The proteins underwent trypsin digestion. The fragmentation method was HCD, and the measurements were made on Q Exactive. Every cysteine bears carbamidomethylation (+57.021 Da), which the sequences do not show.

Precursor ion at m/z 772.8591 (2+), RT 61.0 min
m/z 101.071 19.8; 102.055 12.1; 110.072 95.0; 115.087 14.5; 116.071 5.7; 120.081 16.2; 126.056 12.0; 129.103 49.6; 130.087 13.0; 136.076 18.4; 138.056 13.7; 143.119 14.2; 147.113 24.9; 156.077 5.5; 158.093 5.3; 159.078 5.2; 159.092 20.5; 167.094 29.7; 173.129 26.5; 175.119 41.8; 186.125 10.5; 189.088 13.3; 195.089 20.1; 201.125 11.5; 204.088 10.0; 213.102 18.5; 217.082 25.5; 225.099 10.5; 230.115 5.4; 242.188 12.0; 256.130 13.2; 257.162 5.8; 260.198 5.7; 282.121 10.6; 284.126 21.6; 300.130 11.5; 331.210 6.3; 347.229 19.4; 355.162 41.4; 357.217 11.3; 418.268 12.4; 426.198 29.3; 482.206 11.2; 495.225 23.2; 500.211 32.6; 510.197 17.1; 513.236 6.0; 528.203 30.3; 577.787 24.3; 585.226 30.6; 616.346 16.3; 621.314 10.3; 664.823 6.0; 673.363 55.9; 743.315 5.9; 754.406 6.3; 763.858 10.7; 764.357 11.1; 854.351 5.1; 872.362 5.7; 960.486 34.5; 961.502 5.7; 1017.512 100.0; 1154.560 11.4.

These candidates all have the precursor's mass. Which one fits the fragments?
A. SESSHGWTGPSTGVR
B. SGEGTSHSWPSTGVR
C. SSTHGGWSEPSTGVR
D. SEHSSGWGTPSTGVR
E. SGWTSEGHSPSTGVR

A

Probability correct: 99%
Assigned peaks: 175.119 (y1); 331.210 (y3); 616.346 (y6); 673.363 (y7); 960.486 (y9); 1017.512 (y10); 1154.560 (y11); 577.787 (y11++); 621.314 (y12++); 664.823 (y13++); 217.082 (b2); 528.203 (b5); 585.226 (b6); 872.362 (b8); 158.093 (y1-NH3); 257.162 (y2-NH3); 510.197 (b5-H2O); 854.351 (b8-H2O); 189.088 (a2); 500.211 (a5); 763.858 (precursor-H2O++); 764.357 (precursor-NH3++); 159.078 (internal-TG); 167.094 (internal-HG-CO); 195.089 (internal-HG); 225.099 (internal-SH); 256.130 (internal-TGP); 282.121 (internal-SHG); 102.055 (immonium E); 110.072 (immonium H); 159.092 (immonium W)